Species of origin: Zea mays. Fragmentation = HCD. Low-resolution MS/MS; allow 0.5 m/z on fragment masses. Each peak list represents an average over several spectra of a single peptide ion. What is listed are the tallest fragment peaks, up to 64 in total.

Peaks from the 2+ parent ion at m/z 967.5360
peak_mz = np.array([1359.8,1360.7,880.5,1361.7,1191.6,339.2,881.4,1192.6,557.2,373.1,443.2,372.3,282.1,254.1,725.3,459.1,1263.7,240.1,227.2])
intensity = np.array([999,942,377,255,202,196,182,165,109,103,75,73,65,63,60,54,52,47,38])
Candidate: VGFASIPAPTLPPLGGHFR (probable, 90%)
Mods: none | Intensity explained: 76% | Order not fixed by the main ion series: V1-I6, P7-A8, P9-L11, P12-G16, H17-R19
Peak identities: 459.1 is y(3) | 880.5 is y(8) | 1191.6 is y(11) | 1359.8 is y(13) | 557.2 is b(6)-H2O | 725.3 is b(8)-H2O | 881.4 is y(8) isotope | 1192.6 is y(11) isotope | 1360.7 is y(13) isotope